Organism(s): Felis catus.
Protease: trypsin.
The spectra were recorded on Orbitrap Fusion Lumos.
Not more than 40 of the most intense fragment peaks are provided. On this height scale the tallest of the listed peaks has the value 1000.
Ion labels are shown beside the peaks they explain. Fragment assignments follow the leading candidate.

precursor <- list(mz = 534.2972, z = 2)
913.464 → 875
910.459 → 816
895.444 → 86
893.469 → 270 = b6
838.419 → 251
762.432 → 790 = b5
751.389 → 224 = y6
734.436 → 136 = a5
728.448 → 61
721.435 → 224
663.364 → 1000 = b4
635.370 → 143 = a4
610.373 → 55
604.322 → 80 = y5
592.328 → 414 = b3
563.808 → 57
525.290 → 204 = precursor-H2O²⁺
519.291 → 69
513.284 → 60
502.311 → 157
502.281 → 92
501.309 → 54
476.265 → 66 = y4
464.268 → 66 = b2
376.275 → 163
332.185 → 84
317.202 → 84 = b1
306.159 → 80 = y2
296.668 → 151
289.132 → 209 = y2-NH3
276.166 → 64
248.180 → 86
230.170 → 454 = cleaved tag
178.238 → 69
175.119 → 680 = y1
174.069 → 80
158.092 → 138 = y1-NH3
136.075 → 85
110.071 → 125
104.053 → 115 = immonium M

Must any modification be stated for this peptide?
Yes, it has a TMT 6/10/11-plex tag on the N-terminus.

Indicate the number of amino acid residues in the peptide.
7 residues long.

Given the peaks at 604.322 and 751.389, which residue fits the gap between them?
The step is 147.067; phenylalanine (F) has residue mass 147.068 and matches it.

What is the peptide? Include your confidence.
[TMT6plex]-SFQAVMR [very high]

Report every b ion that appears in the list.
b1, b2, b3, b4, b5 and b6.

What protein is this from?
Iron-responsive element-binding protein 1 (ACO1, A0ABI7X6T6), residues 891 to 897.

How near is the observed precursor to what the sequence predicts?
With a calculated m/z of 534.2971, the error comes to +0.2 ppm.